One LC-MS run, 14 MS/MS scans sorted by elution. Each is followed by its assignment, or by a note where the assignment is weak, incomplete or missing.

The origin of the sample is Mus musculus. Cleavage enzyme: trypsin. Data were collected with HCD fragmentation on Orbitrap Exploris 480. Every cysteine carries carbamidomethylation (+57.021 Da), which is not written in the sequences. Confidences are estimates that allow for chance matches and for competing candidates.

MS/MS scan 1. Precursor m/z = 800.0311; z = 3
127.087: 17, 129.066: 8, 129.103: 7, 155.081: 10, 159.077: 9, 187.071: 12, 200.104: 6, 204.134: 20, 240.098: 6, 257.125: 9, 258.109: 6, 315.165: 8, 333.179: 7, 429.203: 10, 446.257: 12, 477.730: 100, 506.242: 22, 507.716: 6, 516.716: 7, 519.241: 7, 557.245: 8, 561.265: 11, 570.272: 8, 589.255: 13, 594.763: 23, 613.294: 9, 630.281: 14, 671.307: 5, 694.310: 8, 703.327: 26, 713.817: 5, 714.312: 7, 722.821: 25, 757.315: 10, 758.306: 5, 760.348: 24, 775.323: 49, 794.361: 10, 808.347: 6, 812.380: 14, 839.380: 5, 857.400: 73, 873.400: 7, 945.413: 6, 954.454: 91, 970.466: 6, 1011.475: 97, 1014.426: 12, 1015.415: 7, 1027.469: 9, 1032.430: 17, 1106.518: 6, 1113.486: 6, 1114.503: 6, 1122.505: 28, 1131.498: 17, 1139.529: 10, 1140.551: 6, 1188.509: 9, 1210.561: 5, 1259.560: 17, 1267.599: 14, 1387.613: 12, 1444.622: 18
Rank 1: unidentified

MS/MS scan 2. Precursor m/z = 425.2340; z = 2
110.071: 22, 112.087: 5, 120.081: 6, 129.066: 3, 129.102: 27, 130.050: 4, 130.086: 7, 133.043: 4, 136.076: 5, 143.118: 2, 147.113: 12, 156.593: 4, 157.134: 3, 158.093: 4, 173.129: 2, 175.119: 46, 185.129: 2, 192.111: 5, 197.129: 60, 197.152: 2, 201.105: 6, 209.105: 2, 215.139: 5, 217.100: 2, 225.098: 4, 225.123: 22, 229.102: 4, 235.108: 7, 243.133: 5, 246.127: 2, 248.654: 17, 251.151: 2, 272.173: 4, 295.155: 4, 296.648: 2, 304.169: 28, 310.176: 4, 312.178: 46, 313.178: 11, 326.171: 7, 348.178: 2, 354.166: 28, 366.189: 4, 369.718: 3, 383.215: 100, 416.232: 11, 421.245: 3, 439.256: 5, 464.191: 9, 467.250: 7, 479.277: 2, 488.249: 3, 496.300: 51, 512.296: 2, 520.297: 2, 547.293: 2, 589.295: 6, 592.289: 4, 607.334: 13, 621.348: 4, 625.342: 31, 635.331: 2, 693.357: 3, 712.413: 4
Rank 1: no peptide assigned

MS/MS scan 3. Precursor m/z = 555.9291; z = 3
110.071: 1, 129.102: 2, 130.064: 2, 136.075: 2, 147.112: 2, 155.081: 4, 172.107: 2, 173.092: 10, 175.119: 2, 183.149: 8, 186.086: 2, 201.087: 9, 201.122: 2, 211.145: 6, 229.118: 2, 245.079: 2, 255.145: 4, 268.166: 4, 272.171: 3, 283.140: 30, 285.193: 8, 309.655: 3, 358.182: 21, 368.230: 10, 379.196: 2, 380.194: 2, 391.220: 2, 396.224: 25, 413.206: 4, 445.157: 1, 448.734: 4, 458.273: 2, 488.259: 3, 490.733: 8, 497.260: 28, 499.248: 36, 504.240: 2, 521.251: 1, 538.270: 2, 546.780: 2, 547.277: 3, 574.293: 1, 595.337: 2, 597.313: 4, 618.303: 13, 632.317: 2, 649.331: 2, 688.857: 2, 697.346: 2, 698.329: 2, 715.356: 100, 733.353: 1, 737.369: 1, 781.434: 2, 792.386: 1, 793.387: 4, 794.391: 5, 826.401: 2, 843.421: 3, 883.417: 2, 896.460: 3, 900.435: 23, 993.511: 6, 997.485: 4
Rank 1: AEEDIDPN(deam)SVHSVPR (high)
Error: +0.8 ppm
Share of listed intensity explained: 18%
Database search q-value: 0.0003
Matched peaks:
y1	175.119
y2	272.171
y4	458.273
y5	595.337
y7	781.434
y7^2	391.220
y8	896.460
y8^2	448.734
y9	993.511
y9^2	497.260
y13^2	733.353
b2	201.087
b4	445.157
y2-NH3	255.145
y9-H2O^2	488.259
a2	173.092
imm H	110.071

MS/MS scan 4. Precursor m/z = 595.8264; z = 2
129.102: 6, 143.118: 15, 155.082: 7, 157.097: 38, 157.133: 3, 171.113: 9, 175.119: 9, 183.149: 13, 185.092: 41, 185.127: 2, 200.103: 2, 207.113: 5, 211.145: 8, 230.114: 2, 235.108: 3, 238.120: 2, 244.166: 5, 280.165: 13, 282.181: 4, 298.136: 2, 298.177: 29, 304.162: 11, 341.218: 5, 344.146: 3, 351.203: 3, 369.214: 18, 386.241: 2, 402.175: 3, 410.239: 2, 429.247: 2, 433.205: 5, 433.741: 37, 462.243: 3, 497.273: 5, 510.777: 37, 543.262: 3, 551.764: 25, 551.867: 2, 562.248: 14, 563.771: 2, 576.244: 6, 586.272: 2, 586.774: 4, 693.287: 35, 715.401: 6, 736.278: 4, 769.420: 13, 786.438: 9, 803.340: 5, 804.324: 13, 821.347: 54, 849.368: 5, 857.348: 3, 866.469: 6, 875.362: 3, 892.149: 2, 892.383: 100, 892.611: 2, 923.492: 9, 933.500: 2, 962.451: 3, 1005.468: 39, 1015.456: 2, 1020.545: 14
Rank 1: not identified

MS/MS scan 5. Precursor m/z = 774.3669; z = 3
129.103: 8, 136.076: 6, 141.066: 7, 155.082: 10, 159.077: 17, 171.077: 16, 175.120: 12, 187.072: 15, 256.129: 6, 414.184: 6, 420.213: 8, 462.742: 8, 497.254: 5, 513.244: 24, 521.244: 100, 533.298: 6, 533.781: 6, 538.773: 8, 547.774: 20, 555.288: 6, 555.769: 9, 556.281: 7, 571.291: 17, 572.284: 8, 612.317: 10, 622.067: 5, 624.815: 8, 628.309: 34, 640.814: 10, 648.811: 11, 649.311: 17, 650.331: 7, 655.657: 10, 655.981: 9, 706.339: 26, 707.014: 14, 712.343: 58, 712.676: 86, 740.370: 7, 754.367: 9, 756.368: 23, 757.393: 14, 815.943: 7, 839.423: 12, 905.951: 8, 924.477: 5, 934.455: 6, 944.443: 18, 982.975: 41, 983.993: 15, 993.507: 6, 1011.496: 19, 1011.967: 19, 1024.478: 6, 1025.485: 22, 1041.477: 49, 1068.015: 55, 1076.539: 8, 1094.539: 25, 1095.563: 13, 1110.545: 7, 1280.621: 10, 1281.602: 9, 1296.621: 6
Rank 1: GEP(ox)GPGGRPGFPGTPGMQGPP(ox)GER (medium)
Matched peaks:
y1	175.120
y5	571.291
y6	628.309
y7	756.368
y9	944.443
y10	1041.477
y10^2	521.244
y13	1296.621
y13^2	648.811
y18^2	905.951
y19^2	934.455
y20^2	982.975
y21^2	1011.496
y22^2	1068.015
y22^3	712.343
b2	187.072
b11	1025.485
b11^2	513.244
b14	1280.621
b14^2	640.814
y10-NH3	1024.478
b8-H2O	706.339
a2	159.077
GP internal	155.082
P(ox)G internal	171.077
PGT internal	256.129
PGMQ internal	414.184
y13^2 13C	649.311
y22^3 13C	712.676

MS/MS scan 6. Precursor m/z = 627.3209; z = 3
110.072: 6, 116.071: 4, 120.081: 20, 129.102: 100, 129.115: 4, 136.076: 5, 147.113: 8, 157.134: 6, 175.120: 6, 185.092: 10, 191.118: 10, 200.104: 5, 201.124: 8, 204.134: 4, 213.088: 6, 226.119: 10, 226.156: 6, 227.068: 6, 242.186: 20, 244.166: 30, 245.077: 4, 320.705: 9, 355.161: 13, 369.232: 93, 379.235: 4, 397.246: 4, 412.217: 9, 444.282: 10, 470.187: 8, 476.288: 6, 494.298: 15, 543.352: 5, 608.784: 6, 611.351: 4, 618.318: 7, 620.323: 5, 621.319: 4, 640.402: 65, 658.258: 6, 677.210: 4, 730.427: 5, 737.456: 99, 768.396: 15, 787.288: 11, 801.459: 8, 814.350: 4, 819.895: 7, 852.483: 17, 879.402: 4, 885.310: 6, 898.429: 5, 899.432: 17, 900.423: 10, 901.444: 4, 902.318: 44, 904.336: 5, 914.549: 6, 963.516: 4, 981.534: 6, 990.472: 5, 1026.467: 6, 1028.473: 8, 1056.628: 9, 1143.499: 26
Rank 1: LKPQEN(deam)GMEDPPVSLPK (fairly high)
Error: +0.6 ppm
Share of listed intensity explained: 72%
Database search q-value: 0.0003
Matched peaks:
y1	147.113
y2	244.166
y4	444.282
y5	543.352
y6	640.402
y6^2	320.705
y7	737.456
y7^2	369.232
y8	852.483
y9	981.534
y15^2	819.895
b2	242.186
b7	768.396
b8	899.432
b9	1028.473
b10	1143.499
y1-H2O	129.102
y2-H2O	226.156
y9-H2O	963.516
precursor-H2O^3	621.319
DP-CO internal	185.092
SL internal	201.124
DP internal	213.088
PQ internal	226.119
EN(deam)-H2O internal	227.068
EN(deam) internal	245.077
PQE internal	355.161
PVSL internal	397.246
PQEN(deam) internal	470.187
PPVSL internal	494.298

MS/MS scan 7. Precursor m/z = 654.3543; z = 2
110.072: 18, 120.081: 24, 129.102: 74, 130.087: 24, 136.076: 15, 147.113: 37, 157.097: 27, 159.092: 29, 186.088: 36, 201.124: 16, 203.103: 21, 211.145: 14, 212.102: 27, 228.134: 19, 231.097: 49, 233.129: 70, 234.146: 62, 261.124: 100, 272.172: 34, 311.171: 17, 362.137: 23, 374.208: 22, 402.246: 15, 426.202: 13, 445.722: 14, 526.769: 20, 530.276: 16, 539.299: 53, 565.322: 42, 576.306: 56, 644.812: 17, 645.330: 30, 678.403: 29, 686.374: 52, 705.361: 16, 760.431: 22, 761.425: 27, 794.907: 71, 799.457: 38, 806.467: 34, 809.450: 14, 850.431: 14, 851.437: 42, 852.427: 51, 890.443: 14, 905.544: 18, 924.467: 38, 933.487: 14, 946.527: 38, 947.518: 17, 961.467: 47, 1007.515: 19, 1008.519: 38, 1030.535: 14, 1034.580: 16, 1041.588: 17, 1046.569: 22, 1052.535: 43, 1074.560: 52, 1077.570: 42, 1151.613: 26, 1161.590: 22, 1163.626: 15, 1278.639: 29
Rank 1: GVVQDLQQAISK, carrying a sodium ion in place of a proton (+21.982 Da) at an undetermined site (fairly high)
Matched peaks:
y1	147.113
y2	234.146
y8	924.467
y9	1052.535
y9^2	526.769
y10	1151.613
y10^2	576.306
b2	157.097
b8	890.443
b9	961.467
b10	1074.560
b11	1161.590
y1-NH3	130.087
a2	129.102
a10	1046.569

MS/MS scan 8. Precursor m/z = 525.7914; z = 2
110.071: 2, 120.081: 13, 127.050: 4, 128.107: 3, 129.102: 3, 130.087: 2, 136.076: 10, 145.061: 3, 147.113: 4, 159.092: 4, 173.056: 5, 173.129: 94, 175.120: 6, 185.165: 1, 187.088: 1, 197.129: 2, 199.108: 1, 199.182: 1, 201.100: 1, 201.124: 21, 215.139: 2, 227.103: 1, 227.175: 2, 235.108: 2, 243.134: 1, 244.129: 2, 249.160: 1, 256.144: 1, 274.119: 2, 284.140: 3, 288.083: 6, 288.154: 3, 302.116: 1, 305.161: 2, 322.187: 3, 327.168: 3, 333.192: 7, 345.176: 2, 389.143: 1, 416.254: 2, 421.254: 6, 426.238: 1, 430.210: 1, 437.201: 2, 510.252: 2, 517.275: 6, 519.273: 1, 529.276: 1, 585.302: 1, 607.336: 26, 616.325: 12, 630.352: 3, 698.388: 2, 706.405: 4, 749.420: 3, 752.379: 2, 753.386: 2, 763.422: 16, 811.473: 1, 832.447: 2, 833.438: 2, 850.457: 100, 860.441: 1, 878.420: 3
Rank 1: SISGVWVFR (high)
Error: +2.3 ppm
Share of listed intensity explained: 75%
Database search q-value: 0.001
Cleavage: one end was not made by the enzyme
Matched peaks:
y1	175.120
y2	322.187
y3	421.254
y4	607.336
y5	706.405
y6	763.422
y7	850.457
b2	201.124
b3	288.154
b4	345.176
y2-NH3	305.161
y7-H2O	832.447
y7-NH3	833.438
b4-H2O	327.168
b5-H2O	426.238
a2	173.129
precursor-NH3^2	517.275
SG-H2O internal	127.050
SG internal	145.061
SGV internal	244.129
SGVW internal	430.210
imm F	120.081
imm W	159.092

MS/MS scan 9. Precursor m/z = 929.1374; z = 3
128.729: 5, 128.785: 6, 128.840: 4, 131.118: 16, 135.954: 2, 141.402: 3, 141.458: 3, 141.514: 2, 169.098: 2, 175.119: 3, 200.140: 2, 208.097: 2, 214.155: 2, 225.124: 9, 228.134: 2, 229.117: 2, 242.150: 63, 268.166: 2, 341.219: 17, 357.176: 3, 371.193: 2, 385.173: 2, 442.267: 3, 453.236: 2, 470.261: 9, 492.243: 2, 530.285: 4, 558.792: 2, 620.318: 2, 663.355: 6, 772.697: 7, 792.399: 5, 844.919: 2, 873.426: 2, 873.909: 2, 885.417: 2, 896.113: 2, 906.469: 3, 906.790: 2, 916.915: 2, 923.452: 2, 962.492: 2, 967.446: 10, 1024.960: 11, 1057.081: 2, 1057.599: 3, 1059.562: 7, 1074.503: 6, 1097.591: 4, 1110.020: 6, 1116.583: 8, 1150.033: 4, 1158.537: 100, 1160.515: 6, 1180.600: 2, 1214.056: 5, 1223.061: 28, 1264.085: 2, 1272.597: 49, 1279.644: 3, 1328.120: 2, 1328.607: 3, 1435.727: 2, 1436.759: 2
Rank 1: LQVEPAVHTSGVQCYGPGIEGQGVFR (low)
Matched peaks:
y1	175.119
y6	663.355
y7	792.399
y9	962.492
y10	1059.562
y10^2	530.285
y11	1116.583
y11^2	558.792
y12	1279.644
y20^2	1074.503
y21^2	1110.020
y23^2	1223.061
y24^2	1272.597
b2	242.150
b3	341.219
b4	470.261
y22-NH3^2	1150.033
y24-NH3^2	1264.085
y25-NH3^2	1328.120
b2-NH3	225.124
b4-NH3	453.236
a2	214.155
a4	442.267
precursor-NH3^3	923.452
PA internal	169.098
QV-CO internal	200.140
QV internal	228.134
VE internal	229.117
PAV internal	268.166
QVE internal	357.176

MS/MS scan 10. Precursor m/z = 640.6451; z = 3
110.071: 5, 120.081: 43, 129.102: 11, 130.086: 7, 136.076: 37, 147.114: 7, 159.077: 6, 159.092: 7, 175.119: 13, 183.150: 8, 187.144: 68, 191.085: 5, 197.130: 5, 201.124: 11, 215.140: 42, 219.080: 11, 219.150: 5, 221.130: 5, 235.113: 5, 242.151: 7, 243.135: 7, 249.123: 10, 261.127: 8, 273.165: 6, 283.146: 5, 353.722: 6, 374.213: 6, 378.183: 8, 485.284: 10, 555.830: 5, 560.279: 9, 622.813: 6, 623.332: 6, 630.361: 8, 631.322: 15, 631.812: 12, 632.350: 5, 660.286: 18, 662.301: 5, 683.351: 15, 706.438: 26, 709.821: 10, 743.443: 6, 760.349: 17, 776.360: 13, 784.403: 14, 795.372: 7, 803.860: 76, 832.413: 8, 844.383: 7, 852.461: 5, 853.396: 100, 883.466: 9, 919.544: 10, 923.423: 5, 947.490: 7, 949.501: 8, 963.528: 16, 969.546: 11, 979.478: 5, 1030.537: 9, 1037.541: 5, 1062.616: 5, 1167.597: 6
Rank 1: no confident match

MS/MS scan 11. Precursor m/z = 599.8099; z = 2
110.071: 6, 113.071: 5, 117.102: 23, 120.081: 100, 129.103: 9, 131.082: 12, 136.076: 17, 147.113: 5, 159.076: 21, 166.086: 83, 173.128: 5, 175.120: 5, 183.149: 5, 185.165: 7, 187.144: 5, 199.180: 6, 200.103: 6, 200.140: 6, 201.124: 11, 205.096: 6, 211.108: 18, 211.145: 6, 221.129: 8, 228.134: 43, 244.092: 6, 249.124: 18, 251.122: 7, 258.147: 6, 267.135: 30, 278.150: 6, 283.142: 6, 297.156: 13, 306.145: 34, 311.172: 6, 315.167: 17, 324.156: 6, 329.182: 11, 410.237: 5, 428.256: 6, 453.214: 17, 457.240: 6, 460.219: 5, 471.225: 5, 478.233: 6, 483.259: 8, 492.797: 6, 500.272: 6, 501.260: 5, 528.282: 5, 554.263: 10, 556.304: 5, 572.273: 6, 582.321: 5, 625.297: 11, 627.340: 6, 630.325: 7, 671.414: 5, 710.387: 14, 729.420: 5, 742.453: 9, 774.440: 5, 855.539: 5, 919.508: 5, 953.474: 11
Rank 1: VQSLQATFGTF (high)
Error: +1.9 ppm
Share of listed intensity explained: 70%
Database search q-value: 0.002
Cleavage: one end was not made by the enzyme
Matched peaks:
y1	166.086
y2	267.135
y3	324.156
y4	471.225
y5	572.273
b2	228.134
b3	315.167
b4	428.256
b5	556.304
y2-H2O	249.124
y3-H2O	306.145
y4-H2O	453.214
y5-H2O	554.263
y6-H2O	625.297
y9-H2O	953.474
b2-NH3	211.108
b3-H2O	297.156
b4-H2O	410.237
b7-H2O	710.387
a2	200.140
GT-CO internal	131.082
GT internal	159.076
SL-CO internal	173.128
QA internal	200.103
SL internal	201.124
FG internal	205.096
QSL-H2O internal	311.172
QSL internal	329.182
QSLQ internal	457.240
imm F	120.081

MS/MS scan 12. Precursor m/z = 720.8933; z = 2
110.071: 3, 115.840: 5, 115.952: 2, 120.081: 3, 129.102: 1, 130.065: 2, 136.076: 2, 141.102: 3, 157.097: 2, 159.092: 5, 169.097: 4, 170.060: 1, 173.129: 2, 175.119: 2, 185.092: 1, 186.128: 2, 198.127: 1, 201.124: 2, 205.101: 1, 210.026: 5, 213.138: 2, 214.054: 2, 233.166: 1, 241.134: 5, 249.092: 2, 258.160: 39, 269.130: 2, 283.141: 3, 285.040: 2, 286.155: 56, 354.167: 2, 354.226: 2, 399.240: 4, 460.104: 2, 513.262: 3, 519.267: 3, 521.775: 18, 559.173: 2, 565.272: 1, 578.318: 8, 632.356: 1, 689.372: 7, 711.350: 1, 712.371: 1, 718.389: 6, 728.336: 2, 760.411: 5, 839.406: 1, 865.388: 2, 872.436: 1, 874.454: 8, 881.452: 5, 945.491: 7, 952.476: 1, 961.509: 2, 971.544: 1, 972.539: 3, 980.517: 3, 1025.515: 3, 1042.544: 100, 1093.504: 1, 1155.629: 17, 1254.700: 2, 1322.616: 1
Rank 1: WVIPANAGLGTWR (high)
Error: +3.2 ppm
Share of listed intensity explained: 77%
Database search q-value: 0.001
Cleavage: one end was not made by the enzyme
Matched peaks:
y1	175.119
y4	519.267
y5	632.356
y6	689.372
y7	760.411
y8	874.454
y9	945.491
y10	1042.544
y10^2	521.775
y11	1155.629
y11^2	578.318
y12	1254.700
b2	286.155
b3	399.240
y10-NH3	1025.515
y10-NH3^2	513.262
a2	258.160
precursor-NH3^2	712.371
PA-CO internal	141.102
PA internal	169.097
PAN internal	283.141
imm W	159.092

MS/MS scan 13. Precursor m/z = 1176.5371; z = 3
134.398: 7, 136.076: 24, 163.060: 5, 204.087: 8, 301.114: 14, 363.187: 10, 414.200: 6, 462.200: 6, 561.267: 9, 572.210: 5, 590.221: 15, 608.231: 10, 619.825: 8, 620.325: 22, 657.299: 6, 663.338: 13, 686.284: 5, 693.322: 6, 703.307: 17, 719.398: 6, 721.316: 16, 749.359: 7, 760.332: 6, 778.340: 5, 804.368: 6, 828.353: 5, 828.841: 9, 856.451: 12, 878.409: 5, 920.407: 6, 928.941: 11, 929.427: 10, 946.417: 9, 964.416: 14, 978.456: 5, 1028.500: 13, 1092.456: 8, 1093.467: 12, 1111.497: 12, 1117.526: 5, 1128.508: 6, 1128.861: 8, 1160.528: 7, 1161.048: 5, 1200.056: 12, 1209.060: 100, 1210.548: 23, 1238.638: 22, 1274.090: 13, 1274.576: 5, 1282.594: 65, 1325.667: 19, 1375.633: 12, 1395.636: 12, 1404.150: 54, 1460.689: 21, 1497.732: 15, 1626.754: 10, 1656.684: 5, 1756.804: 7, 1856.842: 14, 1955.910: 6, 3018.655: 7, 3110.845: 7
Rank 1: GSYN(deam)GQIGWFPSNYVTEEGDSPLGDHVGSLSEK (high)
Error: +2.7 ppm
Share of listed intensity explained: 81%
Matched peaks:
y3	363.187
y6	620.325
y7	719.398
y8	856.451
y10	1028.500
y12	1238.638
y12^2	619.825
y13	1325.667
y13^2	663.338
y15	1497.732
y15^2	749.359
y16	1626.754
y17^2	878.409
y18	1856.842
y18^2	928.941
y19	1955.910
y19^2	978.456
y22^2	1160.528
y23^2	1209.060
y24^2	1282.594
y25^2	1375.633
y26^2	1404.150
y27^2	1460.689
b6	608.231
b7	721.316
b8	778.340
b9	964.416
b10	1111.497
y18-NH3^2	920.407
y23-H2O^2	1200.056
y24-NH3^2	1274.090
y26-NH3^2	1395.636
b6-H2O	590.221
b7-H2O	703.307
b8-H2O	760.332
b9-H2O	946.417
b10-H2O	1093.467
a7	693.322
N(deam)GQ internal	301.114
N(deam)GQI internal	414.200
PSNY internal	462.200
PSNYV internal	561.267
imm Y	136.076

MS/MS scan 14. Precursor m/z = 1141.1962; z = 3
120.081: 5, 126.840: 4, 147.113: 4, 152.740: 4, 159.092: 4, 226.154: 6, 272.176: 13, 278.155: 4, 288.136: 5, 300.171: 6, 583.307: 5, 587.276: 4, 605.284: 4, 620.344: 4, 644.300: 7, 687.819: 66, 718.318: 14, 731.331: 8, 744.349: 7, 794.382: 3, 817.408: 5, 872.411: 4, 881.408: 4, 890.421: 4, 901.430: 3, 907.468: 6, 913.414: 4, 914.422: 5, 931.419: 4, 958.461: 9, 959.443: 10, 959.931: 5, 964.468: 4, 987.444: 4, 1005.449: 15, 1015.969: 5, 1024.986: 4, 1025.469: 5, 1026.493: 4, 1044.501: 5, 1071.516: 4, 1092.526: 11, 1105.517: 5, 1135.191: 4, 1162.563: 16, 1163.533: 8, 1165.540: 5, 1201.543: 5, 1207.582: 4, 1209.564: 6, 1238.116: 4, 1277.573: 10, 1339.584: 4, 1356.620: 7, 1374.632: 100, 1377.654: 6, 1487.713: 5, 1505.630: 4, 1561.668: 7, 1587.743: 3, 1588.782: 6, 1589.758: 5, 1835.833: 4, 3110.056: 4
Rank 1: WTPKS(ph)PLDPDSGLLSCTLPNGFGGLSGPEGER (fairly high)
Error: -0.9 ppm
Share of listed intensity explained: 30%
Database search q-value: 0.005
Matched peaks:
y5	587.276
y6	644.300
y7	731.331
y9	901.430
y10	958.461
y11	1105.517
y12	1162.563
b2	288.136
b7	890.421
b8	1005.449
b14	1587.743
b14^2	794.382
b18^2	1024.986
y14-NH3	1356.620
b7-H2O	872.411
b8-H3PO4	907.468
b8-H2O	987.444
b17-H2O^2	959.443
b17-NH3^2	959.931
b18-H2O^2	1015.969
precursor-H2O^3	1135.191
PDSGLL internal	583.307
PKS(ph)PLD internal	718.318
imm F	120.081
imm W	159.092